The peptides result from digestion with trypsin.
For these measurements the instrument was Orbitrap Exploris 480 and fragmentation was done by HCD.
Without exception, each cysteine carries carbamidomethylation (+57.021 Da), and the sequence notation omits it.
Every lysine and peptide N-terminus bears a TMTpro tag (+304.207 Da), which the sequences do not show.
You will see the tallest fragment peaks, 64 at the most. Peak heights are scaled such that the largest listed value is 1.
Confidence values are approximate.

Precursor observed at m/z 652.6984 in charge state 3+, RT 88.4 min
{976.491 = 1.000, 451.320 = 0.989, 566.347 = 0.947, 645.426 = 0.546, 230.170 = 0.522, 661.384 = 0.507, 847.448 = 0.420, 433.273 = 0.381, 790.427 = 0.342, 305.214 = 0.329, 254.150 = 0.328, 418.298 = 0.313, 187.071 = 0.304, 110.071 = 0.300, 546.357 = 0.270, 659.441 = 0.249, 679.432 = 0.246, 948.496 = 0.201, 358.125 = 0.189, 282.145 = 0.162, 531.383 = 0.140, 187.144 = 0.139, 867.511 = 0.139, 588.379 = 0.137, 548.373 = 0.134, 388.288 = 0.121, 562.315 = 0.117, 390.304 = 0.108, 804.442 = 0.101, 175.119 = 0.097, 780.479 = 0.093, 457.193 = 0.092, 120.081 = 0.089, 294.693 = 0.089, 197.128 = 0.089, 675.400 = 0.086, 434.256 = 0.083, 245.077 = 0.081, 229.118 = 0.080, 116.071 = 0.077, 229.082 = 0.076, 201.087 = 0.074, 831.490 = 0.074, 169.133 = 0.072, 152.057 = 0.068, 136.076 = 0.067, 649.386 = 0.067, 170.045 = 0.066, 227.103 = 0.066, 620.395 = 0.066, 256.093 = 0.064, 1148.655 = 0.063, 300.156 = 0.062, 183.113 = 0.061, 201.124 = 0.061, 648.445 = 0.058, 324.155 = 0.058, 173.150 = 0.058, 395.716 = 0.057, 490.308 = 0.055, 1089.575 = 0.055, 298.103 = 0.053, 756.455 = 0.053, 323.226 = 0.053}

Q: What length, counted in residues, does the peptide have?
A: 12 residues.

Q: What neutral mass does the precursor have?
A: Applying (m/z − 1.00728) × 3 yields 1955.073 Da.

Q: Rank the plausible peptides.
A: QLDEGEISTIDK - 0.99

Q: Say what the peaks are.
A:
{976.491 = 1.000 [b6], 451.320 = 0.989 [y1], 566.347 = 0.947 [y2], 645.426 = 0.546 [?], 230.170 = 0.522 [?], 661.384 = 0.507 [b3], 847.448 = 0.420 [b5], 433.273 = 0.381 [b1], 790.427 = 0.342 [b4], 305.214 = 0.329 [cleaved tag], 254.150 = 0.328 [?], 418.298 = 0.313 [?], 187.071 = 0.304 [int(EG)], 110.071 = 0.300 [?], 546.357 = 0.270 [b2], 659.441 = 0.249 [?], 679.432 = 0.246 [y3], 948.496 = 0.201 [a6], 358.125 = 0.189 [?], 282.145 = 0.162 [int(GEI-H2O)], 531.383 = 0.140 [?], 187.144 = 0.139 [?], 867.511 = 0.139 [y5], 588.379 = 0.137 [?], 548.373 = 0.134 [?], 388.288 = 0.121 [?], 562.315 = 0.117 [?], 390.304 = 0.108 [?], 804.442 = 0.101 [?], 175.119 = 0.097 [?], 780.479 = 0.093 [y4], 457.193 = 0.092 [?], 120.081 = 0.089 [?], 294.693 = 0.089 [?], 197.128 = 0.089 [?], 675.400 = 0.086 [?], 434.256 = 0.083 [y5²⁺], 245.077 = 0.081 [int(DE)], 229.118 = 0.080 [int(LD)], 116.071 = 0.077 [?], 229.082 = 0.076 [?], 201.087 = 0.074 [?], 831.490 = 0.074 [?], 169.133 = 0.072 [?], 152.057 = 0.068 [?], 136.076 = 0.067 [?], 649.386 = 0.067 [?], 170.045 = 0.066 [?], 227.103 = 0.066 [?], 620.395 = 0.066 [?], 256.093 = 0.064 [?], 1148.655 = 0.063 [y8-H2O], 300.156 = 0.062 [int(GEI)], 183.113 = 0.061 [int(IS-H2O)], 201.124 = 0.061 [int(IS)], 648.445 = 0.058 [?], 324.155 = 0.058 [?], 173.150 = 0.058 [?], 395.716 = 0.057 [?], 490.308 = 0.055 [?], 1089.575 = 0.055 [b7], 298.103 = 0.053 [?], 756.455 = 0.053 [?], 323.226 = 0.053 [?]}

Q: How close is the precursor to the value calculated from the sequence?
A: The calculated m/z comes out at 652.6976, for an error of +1.3 ppm.